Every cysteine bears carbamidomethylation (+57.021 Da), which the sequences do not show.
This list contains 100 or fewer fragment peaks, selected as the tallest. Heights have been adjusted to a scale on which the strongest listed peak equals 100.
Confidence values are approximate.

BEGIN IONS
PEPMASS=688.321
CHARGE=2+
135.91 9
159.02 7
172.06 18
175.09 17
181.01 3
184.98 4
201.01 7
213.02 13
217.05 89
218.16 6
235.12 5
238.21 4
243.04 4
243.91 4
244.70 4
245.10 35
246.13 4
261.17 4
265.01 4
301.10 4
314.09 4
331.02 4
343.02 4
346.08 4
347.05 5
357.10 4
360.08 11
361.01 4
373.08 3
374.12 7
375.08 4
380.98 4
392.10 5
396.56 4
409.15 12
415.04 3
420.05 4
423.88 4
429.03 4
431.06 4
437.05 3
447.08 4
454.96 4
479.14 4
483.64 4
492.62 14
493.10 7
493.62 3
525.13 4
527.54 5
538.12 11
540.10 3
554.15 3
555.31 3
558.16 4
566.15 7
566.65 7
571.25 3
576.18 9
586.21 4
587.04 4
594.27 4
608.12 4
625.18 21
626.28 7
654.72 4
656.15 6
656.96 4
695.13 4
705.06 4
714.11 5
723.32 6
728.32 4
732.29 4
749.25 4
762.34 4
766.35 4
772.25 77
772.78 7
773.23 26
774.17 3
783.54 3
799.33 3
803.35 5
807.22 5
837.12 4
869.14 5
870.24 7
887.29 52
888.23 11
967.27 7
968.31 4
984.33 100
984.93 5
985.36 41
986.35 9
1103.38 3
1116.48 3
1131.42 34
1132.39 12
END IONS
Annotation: y1 at 175.09; y3 at 409.15; y4 at 538.12; y5 at 625.18; y6 at 772.25; y7 at 887.29; y8 at 984.33; y8^2+ at 492.62; y9 at 1131.42; b2 at 245.10; y7-NH3 at 870.24; b3-H2O at 374.12; b5-H2O at 586.21; a2 at 217.05; a5 at 576.18; y5 M+1 at 626.28; y7 M+1 at 888.23; y9 M+1 at 1132.39
Peptide candidates:
- MIFPDFSEFSR 0.99
Modifications: none; Formula: C64H90N14O18S; Calculated mass: 1374.6278 Da; Explained intensity: 54%; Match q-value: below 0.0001; From protein: Anthranilate synthase component 1 (trpE, Q10Y36); Location: 1-11; Taxon: Trichodesmium erythraeum; Observed mass: 1374.627 Da; Residues whose order the peaks leave open: M1-I2, F9-S10

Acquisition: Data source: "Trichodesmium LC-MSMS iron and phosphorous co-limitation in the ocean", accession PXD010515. The sample material stems from Trichodesmium erythraeum IMS101. Experimental condition: strain: IMS101. Digestion: trypsin. Data acquired on Orbitrap Fusion. Fragments were measured at unit resolution, so match them within 0.5 m/z.